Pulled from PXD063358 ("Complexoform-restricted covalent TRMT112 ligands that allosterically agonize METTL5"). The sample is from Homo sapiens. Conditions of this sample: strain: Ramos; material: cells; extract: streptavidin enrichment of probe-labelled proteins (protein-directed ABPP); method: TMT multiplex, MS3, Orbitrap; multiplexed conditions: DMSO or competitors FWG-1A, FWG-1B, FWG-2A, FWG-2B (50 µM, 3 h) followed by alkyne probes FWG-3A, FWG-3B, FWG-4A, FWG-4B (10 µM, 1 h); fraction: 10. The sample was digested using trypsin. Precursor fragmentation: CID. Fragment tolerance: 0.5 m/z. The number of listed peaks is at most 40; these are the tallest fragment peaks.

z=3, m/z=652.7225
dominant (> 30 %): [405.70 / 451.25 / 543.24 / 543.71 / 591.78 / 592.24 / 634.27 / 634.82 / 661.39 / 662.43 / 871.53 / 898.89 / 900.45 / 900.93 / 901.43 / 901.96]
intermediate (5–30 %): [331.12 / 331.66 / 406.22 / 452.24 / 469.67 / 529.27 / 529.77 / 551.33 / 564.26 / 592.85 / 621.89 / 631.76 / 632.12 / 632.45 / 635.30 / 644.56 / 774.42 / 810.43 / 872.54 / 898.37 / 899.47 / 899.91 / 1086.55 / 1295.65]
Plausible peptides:
1) [TMTpro]-RFSDQFPLPLK[TMTpro] | 99%
Chemical formula: C80[13C]14H148N18[15N]4O22
Calculated monoisotopic mass: 1955.1490 Da
Backbone bonds with an ion: 8 of 10
From protein: Transportin-1 (TNPO1, Q92973)
Measured neutral mass: 1955.146 Da
Order not fixed by the main ion series: R1-S3
Peak labels:
ion	m/z
y1+	451.25
y2+	564.26
y3+	661.39
y3++	331.12
y4+	774.42
y5+	871.53
y8++	631.76
b4+	810.43
b4++	405.70
b5++	469.67
b6++	543.24
b7++	591.78
b8+	1295.65
y1+ M+1	452.24
y5+ M+1	872.54